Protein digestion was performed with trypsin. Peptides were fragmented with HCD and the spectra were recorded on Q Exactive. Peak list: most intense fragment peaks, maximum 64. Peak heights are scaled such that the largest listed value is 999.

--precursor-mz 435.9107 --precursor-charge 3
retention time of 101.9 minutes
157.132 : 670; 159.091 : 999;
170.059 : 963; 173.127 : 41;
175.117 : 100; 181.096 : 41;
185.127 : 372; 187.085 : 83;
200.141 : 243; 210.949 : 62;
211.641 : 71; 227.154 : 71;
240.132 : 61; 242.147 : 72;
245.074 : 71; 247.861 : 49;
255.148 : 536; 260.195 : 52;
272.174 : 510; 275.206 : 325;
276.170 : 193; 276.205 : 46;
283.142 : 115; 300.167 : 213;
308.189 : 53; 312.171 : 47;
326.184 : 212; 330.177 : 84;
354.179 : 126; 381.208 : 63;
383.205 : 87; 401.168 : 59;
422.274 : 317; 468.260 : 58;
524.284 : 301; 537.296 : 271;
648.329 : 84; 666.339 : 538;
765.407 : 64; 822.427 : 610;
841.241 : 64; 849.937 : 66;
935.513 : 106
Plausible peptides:
- WLALGVEDFKK | 99%
Modified residues: none
Theoretical neutral mass: 1304.7129 Da
Error: -2.0 ppm
Backbone bonds with an ion: 8 of 10
Annotated peaks: [(157.132, "LA-CO internal"), (159.091, "immonium W"), (185.127, "LA internal"), (211.641, "y3^2"), (242.147, "ALG internal"), (245.074, "ED internal"), (272.174, "a2"), (275.206, "y2"), (276.170, "FK internal"), (300.167, "b2"), (383.205, "y6^2"), (422.274, "y3"), (468.260, "y8^2"), (537.296, "y4"), (648.329, "y5-H2O"), (666.339, "y5"), (765.407, "y6"), (822.427, "y7"), (935.513, "y8")]